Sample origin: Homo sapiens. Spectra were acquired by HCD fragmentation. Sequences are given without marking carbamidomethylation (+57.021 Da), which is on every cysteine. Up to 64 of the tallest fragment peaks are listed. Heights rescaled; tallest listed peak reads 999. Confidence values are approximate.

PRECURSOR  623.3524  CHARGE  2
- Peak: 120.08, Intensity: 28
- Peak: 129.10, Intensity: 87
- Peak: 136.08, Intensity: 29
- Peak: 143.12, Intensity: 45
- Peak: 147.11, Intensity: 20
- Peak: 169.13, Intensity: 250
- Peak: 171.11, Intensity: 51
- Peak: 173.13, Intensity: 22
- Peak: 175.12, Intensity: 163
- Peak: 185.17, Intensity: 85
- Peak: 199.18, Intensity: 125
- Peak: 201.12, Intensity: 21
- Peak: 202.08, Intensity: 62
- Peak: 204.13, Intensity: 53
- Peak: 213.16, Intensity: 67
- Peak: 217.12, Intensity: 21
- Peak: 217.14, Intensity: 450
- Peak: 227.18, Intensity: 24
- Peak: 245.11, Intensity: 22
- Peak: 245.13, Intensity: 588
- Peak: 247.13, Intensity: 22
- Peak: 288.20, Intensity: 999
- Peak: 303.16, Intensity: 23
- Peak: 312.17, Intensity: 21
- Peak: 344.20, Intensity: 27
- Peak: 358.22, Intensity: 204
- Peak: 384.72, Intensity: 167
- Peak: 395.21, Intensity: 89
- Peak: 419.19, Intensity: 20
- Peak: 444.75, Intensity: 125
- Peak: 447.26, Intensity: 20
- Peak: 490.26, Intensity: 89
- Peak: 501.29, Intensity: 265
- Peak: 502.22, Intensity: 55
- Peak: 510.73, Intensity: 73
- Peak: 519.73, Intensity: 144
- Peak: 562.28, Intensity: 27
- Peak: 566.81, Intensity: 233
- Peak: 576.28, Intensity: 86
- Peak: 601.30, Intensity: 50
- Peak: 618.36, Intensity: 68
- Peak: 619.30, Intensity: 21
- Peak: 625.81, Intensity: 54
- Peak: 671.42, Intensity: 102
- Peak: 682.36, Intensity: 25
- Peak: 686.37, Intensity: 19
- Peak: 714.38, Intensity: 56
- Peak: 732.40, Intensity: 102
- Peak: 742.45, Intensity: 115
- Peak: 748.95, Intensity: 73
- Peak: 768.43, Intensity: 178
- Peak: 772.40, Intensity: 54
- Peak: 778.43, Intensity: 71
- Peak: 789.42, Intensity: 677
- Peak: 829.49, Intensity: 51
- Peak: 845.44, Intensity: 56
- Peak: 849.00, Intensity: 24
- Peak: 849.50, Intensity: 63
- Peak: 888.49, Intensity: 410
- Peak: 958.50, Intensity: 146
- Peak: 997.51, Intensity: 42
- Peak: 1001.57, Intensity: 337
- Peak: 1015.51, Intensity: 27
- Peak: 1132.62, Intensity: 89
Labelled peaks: {"175.12": "y1+", "288.20": "y2+", "490.26": "y4+", "618.36": "y5+", "732.40": "y6+", "789.42": "y7+", "395.21": "y7++", "888.49": "y8+", "444.75": "y8++", "1001.57": "y9+", "501.29": "y9++", "1132.62": "y10+", "566.81": "y10++", "245.13": "b2+", "358.22": "b3+", "958.50": "b9+", "772.40": "y7-NH3+", "217.14": "a2+", "185.17": "internal LV-CO", "213.16": "internal LV", "344.20": "internal MLV"}
ID: IMLVGNKSDLR (confidence 99%)
Modifications: none; Bond coverage: 9 of 10; Precursor neutral mass: 1244.690 Da